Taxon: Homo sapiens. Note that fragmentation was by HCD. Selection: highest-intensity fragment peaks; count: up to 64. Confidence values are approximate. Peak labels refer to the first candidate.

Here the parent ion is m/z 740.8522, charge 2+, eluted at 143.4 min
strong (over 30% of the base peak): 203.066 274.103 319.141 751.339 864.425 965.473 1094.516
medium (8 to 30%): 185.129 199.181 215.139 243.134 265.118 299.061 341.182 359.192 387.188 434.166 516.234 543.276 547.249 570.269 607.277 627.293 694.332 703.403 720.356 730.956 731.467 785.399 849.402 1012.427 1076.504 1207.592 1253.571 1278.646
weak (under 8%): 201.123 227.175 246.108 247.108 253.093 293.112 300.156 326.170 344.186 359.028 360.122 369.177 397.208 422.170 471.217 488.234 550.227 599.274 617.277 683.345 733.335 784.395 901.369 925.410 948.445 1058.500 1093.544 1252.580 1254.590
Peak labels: {"319.141": "y2 +HY", "434.166": "y3 +N[+0.9840]", "547.249": "y4 +L", "751.339": "y6 +GF", "864.425": "y7 +L", "965.473": "y8 +T", "1094.516": "y9 +E", "1207.592": "y10 +L", "1278.646": "y11 +A", "203.066": "b2 +SD", "274.103": "b3 +A", "387.188": "b4 +L", "516.234": "b5 +E", "617.277": "b6 +T", "948.445": "y8-NH3", "1076.504": "y9-H2O", "369.177": "b4-H2O", "599.274": "b6-H2O", "246.108": "a3", "359.192": "a4", "488.234": "a5", "185.129": "internal-AL", "215.139": "internal-TL", "243.134": "internal-LE", "253.093": "internal-N[+0.9840]H", "300.156": "internal-DAL"}
Match: SDALETLGFLN[+0.9840]HY [99%]
Elemental formula: C67H97N15O23
Calculated mass: 1479.6882 Da
Explained intensity: 64%
Bond coverage: 9 of 12
Source protein: Heterogeneous nuclear ribonucleoprotein L (HNRNPL, P14866)
Residues: 553-565
Measured neutral mass: 1479.690 Da
Stretches of unproven order: S1-D2, G8-F9, H12-Y13